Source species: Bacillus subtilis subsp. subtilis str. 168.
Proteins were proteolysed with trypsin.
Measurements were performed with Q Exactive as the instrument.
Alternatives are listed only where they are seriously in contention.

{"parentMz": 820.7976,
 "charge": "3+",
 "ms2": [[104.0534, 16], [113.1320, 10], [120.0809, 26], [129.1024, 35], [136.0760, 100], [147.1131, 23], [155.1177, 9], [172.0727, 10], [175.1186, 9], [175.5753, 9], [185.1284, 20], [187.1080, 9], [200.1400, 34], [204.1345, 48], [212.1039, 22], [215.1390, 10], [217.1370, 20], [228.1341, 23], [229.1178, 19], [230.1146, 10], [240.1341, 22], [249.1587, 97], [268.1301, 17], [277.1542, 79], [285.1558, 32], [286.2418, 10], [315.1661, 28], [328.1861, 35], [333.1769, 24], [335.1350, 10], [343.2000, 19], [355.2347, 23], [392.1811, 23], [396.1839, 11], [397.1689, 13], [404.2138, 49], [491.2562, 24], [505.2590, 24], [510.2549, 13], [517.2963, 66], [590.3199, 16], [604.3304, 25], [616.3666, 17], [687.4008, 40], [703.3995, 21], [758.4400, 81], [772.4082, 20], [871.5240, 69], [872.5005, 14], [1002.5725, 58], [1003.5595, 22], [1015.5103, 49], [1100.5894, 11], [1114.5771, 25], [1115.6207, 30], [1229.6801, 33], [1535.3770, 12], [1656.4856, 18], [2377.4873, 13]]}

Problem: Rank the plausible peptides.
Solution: IYLDVVSVGATINIMLAAVLAEGK (0.99)

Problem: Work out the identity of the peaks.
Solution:
imm. Y: 136.0760
a2: 249.1587
y8: 758.4400
b2: 277.1542
y9: 871.5240
y5: 517.2963
y10: 1002.5725
y4: 404.2138
y2: 204.1345
y7: 687.4008
y1-H2O: 129.1024
internal LDV: 328.1861
internal IN-CO: 200.1400
y12: 1229.6801
y3-H2O: 315.1661
b5: 604.3304
y3: 333.1769
b4: 505.2590
internal LAAV: 355.2347
internal YLD: 392.1811
internal IN: 228.1341
y1: 147.1131
internal GAT-H2O: 212.1039
b6: 703.3995
internal LA: 185.1284
internal VSVG: 343.2000
internal LD: 229.1178
y6: 616.3666
imm. M: 104.0534
b11-H2O: 1100.5894
internal TI: 215.1390
internal GAT: 230.1146
y2-NH3: 187.1080